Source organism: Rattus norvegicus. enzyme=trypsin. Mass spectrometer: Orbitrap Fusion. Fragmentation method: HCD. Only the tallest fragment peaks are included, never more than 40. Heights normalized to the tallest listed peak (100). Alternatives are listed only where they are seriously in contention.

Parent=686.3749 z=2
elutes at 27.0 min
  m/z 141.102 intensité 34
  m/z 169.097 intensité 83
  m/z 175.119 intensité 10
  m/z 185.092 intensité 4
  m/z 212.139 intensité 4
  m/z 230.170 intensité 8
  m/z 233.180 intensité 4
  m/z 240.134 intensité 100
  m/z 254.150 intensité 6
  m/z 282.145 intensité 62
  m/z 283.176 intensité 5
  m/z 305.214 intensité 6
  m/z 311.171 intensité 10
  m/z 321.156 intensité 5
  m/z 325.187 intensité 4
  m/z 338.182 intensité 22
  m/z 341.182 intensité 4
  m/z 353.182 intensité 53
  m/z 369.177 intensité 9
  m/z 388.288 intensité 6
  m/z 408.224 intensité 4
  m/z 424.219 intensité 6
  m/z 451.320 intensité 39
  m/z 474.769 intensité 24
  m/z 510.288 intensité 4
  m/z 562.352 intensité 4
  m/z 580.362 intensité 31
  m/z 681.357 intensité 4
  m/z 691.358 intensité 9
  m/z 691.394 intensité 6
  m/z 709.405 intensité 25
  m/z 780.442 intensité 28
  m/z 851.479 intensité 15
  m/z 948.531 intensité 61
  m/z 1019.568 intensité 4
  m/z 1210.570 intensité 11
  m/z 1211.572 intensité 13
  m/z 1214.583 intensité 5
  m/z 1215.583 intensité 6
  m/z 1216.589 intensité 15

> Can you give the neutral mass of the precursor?
Using (m/z − 1.00728) × 2, the mass is 1370.735 Da.

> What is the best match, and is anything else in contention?
(ac)-AAPAAPAAEEK(tmtpro), 0.99

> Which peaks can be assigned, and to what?
240.134 int(APA); 169.097 int(AP); 282.145 b3; 948.531 y6; 353.182 b4; 451.320 y1; 141.102 int(AP-CO); 580.362 y2; 780.442 y4; 709.405 y3; 474.769 y6(2+); 851.479 y5; 311.171 int(APAA); 369.177 int(PAAE); 305.214 tag ion; 254.150 a3; 691.394 y3-H2O; 424.219 b5; 562.352 y2-H2O; 1019.568 y7; 325.187 a4; 185.092 b2; 408.224 int(PAAPA); 510.288 y7(2+)

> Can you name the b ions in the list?
b2, b3, b4 and b5.

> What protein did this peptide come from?
1,4-alpha-glucan branching enzyme (Gbe1, A0A0G2JTB2), residues 2 to 12.